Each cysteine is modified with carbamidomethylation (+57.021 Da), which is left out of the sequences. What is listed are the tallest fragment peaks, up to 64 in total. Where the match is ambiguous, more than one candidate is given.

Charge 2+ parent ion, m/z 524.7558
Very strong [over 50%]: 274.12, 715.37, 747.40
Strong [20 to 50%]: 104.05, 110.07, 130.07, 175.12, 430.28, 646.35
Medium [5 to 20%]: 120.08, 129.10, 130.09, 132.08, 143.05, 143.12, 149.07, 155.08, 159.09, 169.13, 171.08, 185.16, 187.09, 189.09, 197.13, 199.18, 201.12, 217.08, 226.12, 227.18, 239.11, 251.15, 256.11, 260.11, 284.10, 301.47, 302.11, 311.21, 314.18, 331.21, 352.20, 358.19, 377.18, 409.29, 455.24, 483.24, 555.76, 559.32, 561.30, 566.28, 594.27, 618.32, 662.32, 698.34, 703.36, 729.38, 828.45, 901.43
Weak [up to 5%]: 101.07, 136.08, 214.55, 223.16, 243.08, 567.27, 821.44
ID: DWTSEVGVR (high, 99%)
Monoisotopic mass: 1047.4985 Da
Precursor mass error: -1.4 ppm
Backbone bonds with an ion: 6 of 8
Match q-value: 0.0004
Residues whose order the peaks leave open: D1-W2, G7-V8
What each peak is:
175.12: y1
331.21: y3
430.28: y4
559.32: y5
646.35: y6
747.40: y7
302.11: b2
314.18: y3-NH3
284.10: b2-H2O
274.12: a2
159.09: Imm-W

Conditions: Taxonomy: Sus scrofa domesticus. The protease here was trypsin. Acquisition: HCD on Q Exactive HF.